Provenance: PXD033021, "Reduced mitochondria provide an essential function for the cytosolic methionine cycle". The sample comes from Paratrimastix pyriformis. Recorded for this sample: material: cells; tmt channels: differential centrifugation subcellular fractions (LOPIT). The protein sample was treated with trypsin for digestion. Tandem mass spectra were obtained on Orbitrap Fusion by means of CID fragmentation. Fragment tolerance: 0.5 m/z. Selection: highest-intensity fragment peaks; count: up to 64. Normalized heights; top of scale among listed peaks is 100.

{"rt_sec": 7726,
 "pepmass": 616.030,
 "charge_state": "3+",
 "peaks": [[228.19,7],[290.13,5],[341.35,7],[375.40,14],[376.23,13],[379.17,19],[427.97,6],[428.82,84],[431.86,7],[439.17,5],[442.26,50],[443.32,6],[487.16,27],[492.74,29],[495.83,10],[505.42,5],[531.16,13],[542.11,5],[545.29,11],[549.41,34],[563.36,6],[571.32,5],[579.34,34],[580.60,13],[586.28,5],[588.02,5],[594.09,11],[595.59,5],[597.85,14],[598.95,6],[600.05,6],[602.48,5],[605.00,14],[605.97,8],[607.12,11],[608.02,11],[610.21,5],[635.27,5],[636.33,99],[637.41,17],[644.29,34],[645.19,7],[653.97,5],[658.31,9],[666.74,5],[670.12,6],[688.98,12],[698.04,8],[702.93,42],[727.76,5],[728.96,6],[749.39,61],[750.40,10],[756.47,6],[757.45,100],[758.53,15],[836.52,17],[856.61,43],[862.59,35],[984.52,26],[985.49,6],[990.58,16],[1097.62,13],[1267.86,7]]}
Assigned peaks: 442.26 is y4, 579.34 is y5, 290.13 is y5^2, 636.33 is y6, 749.39 is y7, 375.40 is y7^2, 862.59 is y8, 431.86 is y8^2, 990.58 is y9, 495.83 is y9^2, 545.29 is y10^2, 658.31 is y12^2, 531.16 is b3, 644.29 is b4, 757.45 is b5, 379.17 is b5^2, 856.61 is b6, 428.82 is b6^2, 984.52 is b7, 492.74 is b7^2, 1097.62 is b8, 549.41 is b8^2, 1267.86 is b10, 702.93 is b11^2, 836.52 is b14^2, 443.32 is y4 isotope, 637.41 is y6 isotope, 645.19 is b4 isotope, 750.40 is y7 isotope, 758.53 is b5 isotope, 985.49 is b7 isotope
Putative peptide: [+229.1629]-DADLLVQLIGHPAVR
Posterior probability: 0.99
Modified residues: a TMT 6/10/11-plex tag on the N-terminus
Calculated monoisotopic mass: 1845.0675 Da
Explained intensity: 77%
Bond coverage: 10 of 14
Protein: RING-type E3 ubiquitin transferase (PAPYR_2089, A0ABQ8UTV3)
Location: 232-246
Order not fixed by the main ion series: D1-D3, P12-V14